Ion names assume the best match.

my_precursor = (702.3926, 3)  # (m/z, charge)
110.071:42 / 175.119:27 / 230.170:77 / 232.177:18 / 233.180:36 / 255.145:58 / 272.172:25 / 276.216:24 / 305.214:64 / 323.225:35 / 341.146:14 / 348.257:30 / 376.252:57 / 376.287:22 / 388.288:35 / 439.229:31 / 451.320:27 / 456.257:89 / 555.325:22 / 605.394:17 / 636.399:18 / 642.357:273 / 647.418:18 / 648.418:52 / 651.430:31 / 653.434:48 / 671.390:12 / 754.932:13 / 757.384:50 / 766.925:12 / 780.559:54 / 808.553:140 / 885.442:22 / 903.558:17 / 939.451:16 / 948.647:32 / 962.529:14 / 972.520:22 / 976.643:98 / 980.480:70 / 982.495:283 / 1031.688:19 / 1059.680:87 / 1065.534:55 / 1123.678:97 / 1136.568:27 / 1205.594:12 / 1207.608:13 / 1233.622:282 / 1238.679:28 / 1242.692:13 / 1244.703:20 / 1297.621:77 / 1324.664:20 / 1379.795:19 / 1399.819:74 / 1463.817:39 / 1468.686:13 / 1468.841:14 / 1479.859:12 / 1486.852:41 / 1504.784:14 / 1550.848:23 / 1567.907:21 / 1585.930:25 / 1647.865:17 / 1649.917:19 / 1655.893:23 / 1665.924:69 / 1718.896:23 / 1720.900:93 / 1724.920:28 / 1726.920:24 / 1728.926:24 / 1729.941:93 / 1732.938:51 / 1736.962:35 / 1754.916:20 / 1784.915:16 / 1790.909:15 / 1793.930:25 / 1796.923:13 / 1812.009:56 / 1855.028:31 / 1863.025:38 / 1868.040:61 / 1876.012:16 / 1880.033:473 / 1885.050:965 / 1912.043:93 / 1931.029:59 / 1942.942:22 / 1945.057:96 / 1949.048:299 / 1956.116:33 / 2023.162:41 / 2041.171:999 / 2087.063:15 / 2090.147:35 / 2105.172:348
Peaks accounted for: y(1) +R = 175.119 | y(2) +P = 272.172 | y(4) +PS = 456.257 | y(5) +V = 555.325 | y(6) +S = 642.357 | y(7) +D = 757.384 | y(8) +Q = 885.442 | y(9) +P = 982.495 | y(12) +PAM[Oxidation] = 1297.621 | b(1) +[TMTpro]-A = 376.252 | b(2) +K[TMTpro] = 808.553 | b(4) +PA = 976.643 | b(5) +M[Oxidation] = 1123.678 | b(8) +PQD = 1463.817 | b(9) +S = 1550.848 | b(10) +V = 1649.917 | y(2)-NH3 = 255.145 | y(4)-NH3 = 439.229 | y(10)-CH4SO = 1065.534 | y(11)-CH4SO = 1136.568 | y(12)-CH4SO = 1233.622 | y(13)-CH4SO = 1665.924 | b(5)-CH4SO = 1059.680 | b(8)-CH4SO = 1399.819 | b(9)-CH4SO = 1486.852 | b(9)-H2O++ = 766.925 | b(10)-CH4SO = 1585.930 | a(1) = 348.257 | a(2) = 780.559 | a(4) = 948.647 | p = 2105.172 | internal-PQD = 341.146 | tag ion = 305.214
Shortlist:
  [TMTpro]-AK[TMTpro]PAM[Oxidation]PQDSVPSPR, 0.99
Modifications: a TMTpro tag on the N-terminus, a TMTpro tag on K2 and oxidation on M5 | Chemical formula: C79[13C]14H155N21[15N]4O27S | Calculated mass: 2104.1596 Da | Share of listed intensity explained: 36% | Bond coverage: 11 of 13 | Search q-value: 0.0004 | Species: Rattus norvegicus | Observed mass: 2104.156 Da

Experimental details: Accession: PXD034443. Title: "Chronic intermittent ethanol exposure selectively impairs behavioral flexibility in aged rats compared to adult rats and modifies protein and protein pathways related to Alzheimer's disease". The sample analysed here came from Rattus norvegicus. Recorded for this sample: material: hippocampus; time: young adult (8 weeks old at start); tmt mix: ethanol gavage and water gavage rats; fraction: 9. Digestion enzyme: trypsin. Analysis was carried out on Q Exactive HF.